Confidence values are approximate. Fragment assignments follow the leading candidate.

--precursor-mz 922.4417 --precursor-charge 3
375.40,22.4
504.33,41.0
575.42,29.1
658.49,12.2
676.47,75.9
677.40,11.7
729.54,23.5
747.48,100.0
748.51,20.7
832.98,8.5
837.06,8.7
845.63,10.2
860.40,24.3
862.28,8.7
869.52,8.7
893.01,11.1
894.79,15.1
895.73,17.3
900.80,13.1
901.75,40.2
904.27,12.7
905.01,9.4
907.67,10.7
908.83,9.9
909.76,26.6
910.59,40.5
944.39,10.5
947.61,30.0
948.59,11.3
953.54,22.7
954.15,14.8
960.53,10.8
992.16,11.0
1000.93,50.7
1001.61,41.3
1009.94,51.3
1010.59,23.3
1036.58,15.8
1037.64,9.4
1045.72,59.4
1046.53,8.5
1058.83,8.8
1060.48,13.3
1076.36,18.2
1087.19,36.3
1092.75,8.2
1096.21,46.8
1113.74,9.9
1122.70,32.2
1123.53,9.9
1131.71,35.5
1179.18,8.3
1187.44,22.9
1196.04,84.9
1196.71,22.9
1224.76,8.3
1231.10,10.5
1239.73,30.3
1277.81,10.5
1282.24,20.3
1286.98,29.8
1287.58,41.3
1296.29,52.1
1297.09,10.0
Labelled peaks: 375.40 (y3), 504.33 (y4), 575.42 (y5), 676.47 (y6), 677.40 (y6 iso1), 747.48 (y7), 748.51 (y7 iso1), 845.63 (b16^2), 947.61 (y9), 948.59 (y9 iso1), 953.54 (b18^2), 1009.94 (b19^2), 1036.58 (b20-H2O^2), 1045.72 (b20^2), 1087.19 (b21-H2O^2), 1096.21 (b21^2), 1122.70 (b22-H2O^2), 1131.71 (b22^2), 1196.04 (b23^2), 1239.73 (b24^2), 1296.29 (b25^2)
ID: VKVADDVSNADVEEAM[Oxidation]ESIATAESIR
Conf.: fairly high
Close rivals: none in contention
Elemental formula: C113H189N31O47S
Calculated mass: 2764.3073 Da
Bond coverage: 10 of 25
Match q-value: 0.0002
Neutral mass: 2764.303 Da
Residues whose order the peaks leave open: V1-M16

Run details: The study's record names Bathymodiolus thermophilus and Bathymodiolus azoricus. Conditions of this sample: material: gill tissue. The protease here was trypsin. Low-resolution MS/MS; allow 0.5 m/z on fragment masses.